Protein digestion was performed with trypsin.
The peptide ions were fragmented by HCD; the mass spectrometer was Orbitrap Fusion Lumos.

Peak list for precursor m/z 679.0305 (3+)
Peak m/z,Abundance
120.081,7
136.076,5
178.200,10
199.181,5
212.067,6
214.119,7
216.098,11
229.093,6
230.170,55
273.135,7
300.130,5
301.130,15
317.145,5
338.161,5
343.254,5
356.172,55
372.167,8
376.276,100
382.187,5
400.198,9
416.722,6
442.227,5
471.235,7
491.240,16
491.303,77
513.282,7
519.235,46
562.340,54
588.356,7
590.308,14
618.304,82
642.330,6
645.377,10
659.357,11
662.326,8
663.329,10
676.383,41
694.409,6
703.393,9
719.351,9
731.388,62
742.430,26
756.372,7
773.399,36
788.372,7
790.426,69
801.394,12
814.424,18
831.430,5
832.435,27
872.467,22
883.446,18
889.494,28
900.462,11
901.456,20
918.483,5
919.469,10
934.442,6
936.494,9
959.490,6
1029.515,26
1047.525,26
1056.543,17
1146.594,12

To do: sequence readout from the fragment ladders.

Since the precursor at m/z 679.0305 has charge 3+, its neutral mass is 2034.070 Da.

The y ions, taken from the C-terminus, build up from water plus a proton (19.018):
y1 376.276: +357.258 = K(+229.16)
y2 491.303: +115.027 = D
y3 562.340: +71.037 = A
y4 676.383: +114.043 = N
y5 790.426: +114.043 = N
y6 889.494: +99.068 = V
Gap from the last y ion to MH+: 1145.58 = a gap (residues unknown)

Take a proton (1.007) as the start and read the b series from the N-terminus:
b? 356.172: +355.165 = a gap (residues unknown)
b? 519.235: +163.063 = Y
b? 618.304: +99.069 = V
b? 731.388: +113.084 = L/I
b? 832.435: +101.047 = T
b? 919.469: +87.034 = S
b? 1047.525: +128.056 = Q
b? 1146.594: +99.069 = V

Result: <355.165>YVLTSQVVNNADK[+229.1629], incomplete where a mass is shown. Any L could be I.

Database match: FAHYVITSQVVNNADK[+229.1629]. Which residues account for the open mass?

355.165 = FAH (calculated 355.164)
Its calculated mass is 2034.074 Da, and the precursor gives 2034.070.

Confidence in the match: 99%
Explained peaks:
mz,ion
120.081,immonium F
136.076,immonium Y
214.119,internal-VN
216.098,internal-SQ
229.093,internal-NN
230.170,cleaved tag
273.135,internal-HY-CO
300.130,internal-NNA
301.130,internal-HY
317.145,internal-TSQ
338.161,b3-H2O
356.172,b3
372.167,internal-AHY
376.276,y1
400.198,internal-HYV
416.722,b7^2
471.235,internal-AHYV
491.240,a4
491.303,y2
513.282,internal-HYVI
519.235,b4
562.340,y3
590.308,a5
618.304,b5
659.357,y4-NH3
676.383,y4
703.393,a6
731.388,b6
773.399,y5-NH3
790.426,y5
814.424,b7-H2O
832.435,b7
872.467,y6-NH3
889.494,y6
901.456,b8-H2O
919.469,b8
1029.515,b9-H2O
1047.525,b9
1146.594,b10